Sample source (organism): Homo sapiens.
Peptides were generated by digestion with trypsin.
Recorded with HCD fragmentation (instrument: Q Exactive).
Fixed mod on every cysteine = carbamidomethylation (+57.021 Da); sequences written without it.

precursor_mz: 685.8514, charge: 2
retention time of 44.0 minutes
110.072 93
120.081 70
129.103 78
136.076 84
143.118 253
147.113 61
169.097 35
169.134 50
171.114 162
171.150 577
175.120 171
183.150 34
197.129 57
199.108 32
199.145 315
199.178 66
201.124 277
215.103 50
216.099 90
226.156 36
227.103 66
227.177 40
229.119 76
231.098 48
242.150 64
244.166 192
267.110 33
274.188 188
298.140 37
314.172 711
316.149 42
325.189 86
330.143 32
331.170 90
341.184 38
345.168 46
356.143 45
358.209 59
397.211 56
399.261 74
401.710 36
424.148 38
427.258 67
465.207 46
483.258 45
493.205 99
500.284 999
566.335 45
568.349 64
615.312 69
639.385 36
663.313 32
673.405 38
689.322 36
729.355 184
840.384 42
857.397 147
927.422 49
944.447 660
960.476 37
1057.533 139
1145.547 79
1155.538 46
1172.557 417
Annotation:
m/z 175.120: y1
m/z 274.188: y2
m/z 500.284: y4
m/z 615.312: y5
m/z 729.355: y6
m/z 944.447: y8
m/z 1057.533: y9
m/z 1172.557: y10
m/z 199.145: b2
m/z 314.172: b3
m/z 427.258: b4
m/z 483.258: y4-NH3
m/z 840.384: y7-NH3
m/z 927.422: y8-NH3
m/z 1155.538: y10-NH3
m/z 171.150: a2
m/z 399.261: a4
m/z 199.108: int(PE-CO)
m/z 201.124: int(IS)
m/z 215.103: int(VD)
m/z 216.099: int(SQ)
m/z 227.103: int(PE)
m/z 229.119: int(DI)
m/z 298.140: int(DIS-H2O)
m/z 316.149: int(DIS)
m/z 330.143: int(SQN)
Rank 1: VVDISQNDPEVR
Match confidence: 99%
Modifications: none
Theoretical neutral mass: 1369.6838 Da
Explained intensity: 68%
Bonds covered: 8 of 11
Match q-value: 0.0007
Measured neutral mass: 1369.688 Da
Termini: one end was not made by the enzyme
Stretches of unproven order: S5-Q6, P9-E10